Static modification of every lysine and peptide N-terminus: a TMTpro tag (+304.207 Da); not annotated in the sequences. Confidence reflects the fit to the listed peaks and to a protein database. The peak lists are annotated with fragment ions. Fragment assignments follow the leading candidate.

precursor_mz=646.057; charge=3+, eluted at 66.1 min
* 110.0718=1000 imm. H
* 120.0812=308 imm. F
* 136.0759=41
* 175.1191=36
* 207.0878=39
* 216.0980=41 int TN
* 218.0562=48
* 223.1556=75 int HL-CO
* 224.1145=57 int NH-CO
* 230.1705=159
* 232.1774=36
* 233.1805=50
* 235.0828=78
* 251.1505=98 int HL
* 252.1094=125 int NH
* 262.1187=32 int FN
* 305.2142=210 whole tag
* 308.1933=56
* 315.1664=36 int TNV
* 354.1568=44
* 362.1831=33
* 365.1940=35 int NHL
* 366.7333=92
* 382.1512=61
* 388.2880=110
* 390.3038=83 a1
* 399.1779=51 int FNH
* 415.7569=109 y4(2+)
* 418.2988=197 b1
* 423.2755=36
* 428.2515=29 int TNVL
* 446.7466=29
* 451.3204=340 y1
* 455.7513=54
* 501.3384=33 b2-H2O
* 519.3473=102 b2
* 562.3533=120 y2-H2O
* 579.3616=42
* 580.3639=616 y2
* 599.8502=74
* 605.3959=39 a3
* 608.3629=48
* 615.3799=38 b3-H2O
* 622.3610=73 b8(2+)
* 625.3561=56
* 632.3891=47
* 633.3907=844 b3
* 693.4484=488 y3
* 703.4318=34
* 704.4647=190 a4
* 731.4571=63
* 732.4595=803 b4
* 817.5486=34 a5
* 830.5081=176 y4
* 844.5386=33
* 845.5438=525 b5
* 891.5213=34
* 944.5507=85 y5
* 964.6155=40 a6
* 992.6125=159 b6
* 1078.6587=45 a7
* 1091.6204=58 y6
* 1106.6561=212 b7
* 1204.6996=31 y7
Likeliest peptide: LTNVLFNHLEK (prob. 99%)
Formula: C77[13C]14H148N18[15N]4O23
Intensity explained: 84%
Protein match: RNA polymerase II-associated protein 3 (Rpap3, Q9D706)
Species: Mus musculus

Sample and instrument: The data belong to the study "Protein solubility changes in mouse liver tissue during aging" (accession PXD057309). Sample source (organism): Mus musculus. Recorded for this sample: run type: fraction series; material: liver; fraction: 15. Enzymatic digestion was performed using trypsin. The instrument in this experiment was Orbitrap Exploris 480; ions were fragmented by HCD.